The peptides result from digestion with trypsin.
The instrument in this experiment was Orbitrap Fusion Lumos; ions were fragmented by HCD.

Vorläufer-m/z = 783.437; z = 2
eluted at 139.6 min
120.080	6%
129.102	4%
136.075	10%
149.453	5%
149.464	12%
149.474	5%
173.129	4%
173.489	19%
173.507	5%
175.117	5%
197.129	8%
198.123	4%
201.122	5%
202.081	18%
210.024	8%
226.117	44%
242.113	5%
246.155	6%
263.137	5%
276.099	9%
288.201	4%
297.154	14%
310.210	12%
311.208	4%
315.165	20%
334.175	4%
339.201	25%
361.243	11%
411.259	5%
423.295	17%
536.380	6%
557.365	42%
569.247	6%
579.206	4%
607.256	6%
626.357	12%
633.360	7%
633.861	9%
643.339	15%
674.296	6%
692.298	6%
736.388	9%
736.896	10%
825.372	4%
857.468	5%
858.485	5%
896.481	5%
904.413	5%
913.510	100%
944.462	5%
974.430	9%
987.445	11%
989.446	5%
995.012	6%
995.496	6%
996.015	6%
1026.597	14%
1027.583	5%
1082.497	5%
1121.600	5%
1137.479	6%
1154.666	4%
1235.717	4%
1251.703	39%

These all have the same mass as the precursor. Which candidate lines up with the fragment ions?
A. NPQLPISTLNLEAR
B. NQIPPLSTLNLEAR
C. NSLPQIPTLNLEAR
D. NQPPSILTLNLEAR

C; NSLPQIPTLNLEAR. In terms of matched b and y ions, the counts are 2 for A, 2 for B, 9 for C and 2 for D.

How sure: 99%
Matched peaks:
- y(1), 175.117
- y(2), 246.155
- y(8), 913.510
- y(9), 1026.597
- y(10), 1154.666
- y(11), 1251.703
- y(11)^2, 626.357
- b(2), 202.081
- b(3), 315.165
- y(8)-NH3, 896.481
- b(3)-H2O, 297.154
- int LPQ, 339.201